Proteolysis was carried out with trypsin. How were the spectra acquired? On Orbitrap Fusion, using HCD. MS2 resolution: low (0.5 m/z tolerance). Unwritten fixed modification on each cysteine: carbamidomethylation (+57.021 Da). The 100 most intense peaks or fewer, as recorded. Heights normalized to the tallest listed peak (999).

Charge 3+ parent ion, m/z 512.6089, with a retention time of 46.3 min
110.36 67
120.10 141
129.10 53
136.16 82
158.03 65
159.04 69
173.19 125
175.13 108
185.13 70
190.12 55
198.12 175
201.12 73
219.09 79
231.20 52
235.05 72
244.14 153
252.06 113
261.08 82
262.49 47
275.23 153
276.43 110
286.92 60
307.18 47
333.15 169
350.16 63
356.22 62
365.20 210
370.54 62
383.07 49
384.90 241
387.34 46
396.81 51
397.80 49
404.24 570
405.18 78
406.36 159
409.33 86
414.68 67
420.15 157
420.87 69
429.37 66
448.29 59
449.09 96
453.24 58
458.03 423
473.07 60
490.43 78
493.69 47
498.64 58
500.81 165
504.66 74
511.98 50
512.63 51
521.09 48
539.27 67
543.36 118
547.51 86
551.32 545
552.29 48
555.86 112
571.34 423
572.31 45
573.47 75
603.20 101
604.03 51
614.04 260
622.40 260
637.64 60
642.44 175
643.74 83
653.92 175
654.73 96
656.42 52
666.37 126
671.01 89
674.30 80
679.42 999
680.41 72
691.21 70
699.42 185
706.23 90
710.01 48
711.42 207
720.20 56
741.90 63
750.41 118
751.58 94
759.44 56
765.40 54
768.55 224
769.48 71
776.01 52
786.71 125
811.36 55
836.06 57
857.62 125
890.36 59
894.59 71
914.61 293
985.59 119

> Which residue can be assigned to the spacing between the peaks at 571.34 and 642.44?
The two peaks differ by 71.10; this matches alanine (A), residue mass 71.04.

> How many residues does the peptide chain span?
The peptide is 16 residues long.

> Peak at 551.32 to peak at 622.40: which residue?
Measured gap 71.08 versus residue mass 71.04: a match to alanine (A).

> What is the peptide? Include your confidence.
RGMILAGSAGAFAASR (prob. 99%)

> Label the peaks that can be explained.
  175.13 y1
  333.15 y3
  404.24 y4
  551.32 y5
  622.40 y6
  679.42 y7
  750.41 y8
  894.59 y10
  173.19 b3++
  571.34 b5
  642.44 b6
  699.42 b7
  857.62 b9
  429.37 b9++
  914.61 b10
  458.03 b10++
  985.59 b11
  244.14 y2-H2O
  384.90 b8-H2O++
  129.10 a1
  543.36 a5
  120.10 Imm-F
  405.18 y4 isotope
  552.29 y5 isotope
  572.31 b5 isotope
  680.41 y7 isotope

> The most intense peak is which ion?
The ion y7 gives the peak at m/z 679.42; it corresponds to the last 7 residues (GAFAASR), charge 1+.

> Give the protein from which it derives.
Formylmethanofuran dehydrogenase subunit C (Mext_1824, A0ABF7PFK3), residues 161 to 176.